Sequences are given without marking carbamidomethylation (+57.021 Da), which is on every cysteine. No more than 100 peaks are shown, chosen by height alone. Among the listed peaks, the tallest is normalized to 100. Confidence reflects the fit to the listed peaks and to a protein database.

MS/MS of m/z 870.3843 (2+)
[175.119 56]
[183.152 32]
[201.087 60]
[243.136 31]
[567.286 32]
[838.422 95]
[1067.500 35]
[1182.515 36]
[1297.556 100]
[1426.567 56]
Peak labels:
y1 +R	175.119
y6	838.422
y8 +ND	1067.500
y9 +D	1182.515
y10 +D	1297.556
y11 +E	1426.567
b2 +EA	201.087
int LE	243.136
Possible sequences: {"EALEDDNDWNTYVR": "90%"}
Formula: C74H106N20O29
Calculated monoisotopic mass: 1738.7435 Da
Mass error: +6.1 ppm
Matched intensity: 88%
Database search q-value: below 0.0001
Precursor neutral mass: 1738.754 Da
Residues whose order the peaks leave open: E1-A2, N7-D8, W9-V13

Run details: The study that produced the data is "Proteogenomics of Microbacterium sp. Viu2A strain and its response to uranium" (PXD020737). In terms of species, the sample is from Microbacterium sp. Recorded for this sample: strain: Viu2A. The sample was digested using trypsin. The peptides were measured on Q Exactive HF.